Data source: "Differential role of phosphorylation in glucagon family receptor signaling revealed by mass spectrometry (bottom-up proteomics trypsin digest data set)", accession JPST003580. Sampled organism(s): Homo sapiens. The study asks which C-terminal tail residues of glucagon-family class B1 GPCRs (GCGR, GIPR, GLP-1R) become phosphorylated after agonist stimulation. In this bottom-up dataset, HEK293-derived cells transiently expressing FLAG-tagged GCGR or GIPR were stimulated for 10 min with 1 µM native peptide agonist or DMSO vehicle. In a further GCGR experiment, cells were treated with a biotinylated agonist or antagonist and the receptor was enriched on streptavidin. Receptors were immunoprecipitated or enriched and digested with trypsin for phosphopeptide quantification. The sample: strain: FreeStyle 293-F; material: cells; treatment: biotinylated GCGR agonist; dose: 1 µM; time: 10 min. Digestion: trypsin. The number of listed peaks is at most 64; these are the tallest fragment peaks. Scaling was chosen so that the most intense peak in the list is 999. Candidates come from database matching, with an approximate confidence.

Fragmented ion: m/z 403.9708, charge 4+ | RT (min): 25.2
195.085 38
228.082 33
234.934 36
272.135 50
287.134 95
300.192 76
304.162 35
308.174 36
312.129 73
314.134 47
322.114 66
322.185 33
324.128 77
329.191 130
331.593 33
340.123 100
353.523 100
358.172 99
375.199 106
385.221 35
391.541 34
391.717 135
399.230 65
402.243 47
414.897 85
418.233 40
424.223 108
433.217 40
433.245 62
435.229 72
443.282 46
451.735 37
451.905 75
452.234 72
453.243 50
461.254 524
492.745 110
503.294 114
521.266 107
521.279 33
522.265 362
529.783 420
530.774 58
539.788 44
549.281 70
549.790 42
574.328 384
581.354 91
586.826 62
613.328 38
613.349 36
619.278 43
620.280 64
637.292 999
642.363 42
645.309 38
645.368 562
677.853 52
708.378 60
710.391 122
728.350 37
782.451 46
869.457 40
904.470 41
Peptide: (cam)-AIEALHGHELRPGR
Match probability: 35%
Next best: other (confidence 65%)
Measured neutral mass: 1611.854 Da
Peak annotations:
461.254 → y8²⁺
529.783 → y9²⁺
329.191 → y3
710.391 → y6-NH3
521.266 → y9-NH3²⁺
375.199 → b7²⁺
353.523 → y9³⁺
581.354 → y5-NH3
414.897 → y11³⁺
324.128 → internal GHE
677.853 → y12-NH3²⁺
904.470 → y8-NH3
613.328 → y11-NH3²⁺
322.185 → internal ALH